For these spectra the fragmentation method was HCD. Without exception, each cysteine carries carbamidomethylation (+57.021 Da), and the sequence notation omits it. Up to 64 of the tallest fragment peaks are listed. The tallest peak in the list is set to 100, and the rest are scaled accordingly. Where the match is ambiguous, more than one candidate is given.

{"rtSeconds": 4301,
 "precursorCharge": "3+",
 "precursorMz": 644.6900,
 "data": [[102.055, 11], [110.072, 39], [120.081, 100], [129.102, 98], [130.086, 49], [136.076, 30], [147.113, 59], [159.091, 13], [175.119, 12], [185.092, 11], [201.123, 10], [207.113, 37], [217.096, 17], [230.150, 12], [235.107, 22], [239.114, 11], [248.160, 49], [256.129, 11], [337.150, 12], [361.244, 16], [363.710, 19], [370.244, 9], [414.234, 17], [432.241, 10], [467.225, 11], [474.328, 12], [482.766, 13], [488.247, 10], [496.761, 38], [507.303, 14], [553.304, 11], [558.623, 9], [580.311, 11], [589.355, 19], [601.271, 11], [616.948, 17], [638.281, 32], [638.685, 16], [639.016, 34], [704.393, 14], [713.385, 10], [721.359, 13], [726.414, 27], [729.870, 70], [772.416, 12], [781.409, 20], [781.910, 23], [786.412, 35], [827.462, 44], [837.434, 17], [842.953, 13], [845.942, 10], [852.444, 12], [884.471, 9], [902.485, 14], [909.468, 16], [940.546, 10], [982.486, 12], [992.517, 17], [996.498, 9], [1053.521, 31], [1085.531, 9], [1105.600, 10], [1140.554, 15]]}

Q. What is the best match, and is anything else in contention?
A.
* KLQHLENELTHDIITK (prob. 99%)

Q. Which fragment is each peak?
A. y1+ = 147.11, y2+ = 248.16, y3+ = 361.24, y4+ = 474.33, y5+ = 589.36, y6+ = 726.41, y6++ = 363.71, y7+ = 827.46, y7++ = 414.23, y8+ = 940.55, y12++ = 713.39, y13++ = 781.91, y14++ = 845.94, y15++ = 902.49, b3+ = 370.24, b4+ = 507.30, b7++ = 432.24, b8+ = 992.52, b8++ = 496.76, b9+ = 1105.60, b9++ = 553.30, b12++ = 729.87, b13++ = 786.41, b14++ = 842.95, y1-H2O+ = 129.10, y1-NH3+ = 130.09, y2-H2O+ = 230.15, y14-NH3++ = 837.43, b8-NH3++ = 488.25, b12-NH3++ = 721.36, b15-H2O++ = 884.47, p-H2O+++ = 638.69, p-NH3+++ = 639.02, TH internal = 239.11, LTHD internal = 467.23, Imm-E = 102.06, Imm-H = 110.07

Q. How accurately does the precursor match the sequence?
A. Calculation gives m/z 644.6898, hence an error of +0.3 ppm.

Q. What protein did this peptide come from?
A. Alpha-1-antitrypsin (SERPINA1, P01009), residues 283 to 298.

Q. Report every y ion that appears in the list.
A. y1, y2, y3, y4, y5, y6, y7, y8, y12, y13, y14 and y15.